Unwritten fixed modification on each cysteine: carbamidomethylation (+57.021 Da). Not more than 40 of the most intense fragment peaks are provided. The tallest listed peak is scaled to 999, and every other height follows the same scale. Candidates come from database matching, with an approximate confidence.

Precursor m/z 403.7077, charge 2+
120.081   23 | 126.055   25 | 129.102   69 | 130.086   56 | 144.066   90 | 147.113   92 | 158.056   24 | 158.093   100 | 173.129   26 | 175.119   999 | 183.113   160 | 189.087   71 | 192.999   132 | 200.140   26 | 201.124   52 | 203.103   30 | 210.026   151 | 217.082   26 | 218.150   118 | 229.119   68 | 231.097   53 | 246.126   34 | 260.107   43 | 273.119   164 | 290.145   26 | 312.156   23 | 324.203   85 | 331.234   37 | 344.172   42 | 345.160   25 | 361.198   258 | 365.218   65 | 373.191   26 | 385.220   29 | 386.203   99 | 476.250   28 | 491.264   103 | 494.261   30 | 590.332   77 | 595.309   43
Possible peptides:
1. DTVCLAK	0.99
Formula: C33H59N9O12S | Calculated mass: 805.4004 Da | Precursor mass error: +0.6 ppm | Backbone bonds with an ion: 5 of 6 | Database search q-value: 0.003 | Taxon: Homo sapiens | Precursor neutral mass: 805.401 Da | Residues whose order the peaks leave open: D1-T2
Peak annotations: 147.113 = y1 | 218.150 = y2 | 331.234 = y3 | 491.264 = y4 | 590.332 = y5 | 217.082 = b2 | 129.102 = y1-H2O | 130.086 = y1-NH3 | 200.140 = y2-H2O | 201.124 = y2-NH3 | 189.087 = a2

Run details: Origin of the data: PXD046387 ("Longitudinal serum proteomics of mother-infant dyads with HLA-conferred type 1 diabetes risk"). Derived from Homo sapiens. The sample: material: serum; clinical group: HLA-conferred type 1 diabetes risk. Digestion of the proteins employed trypsin. Fragment spectra were generated by HCD and measured on Q Exactive HF.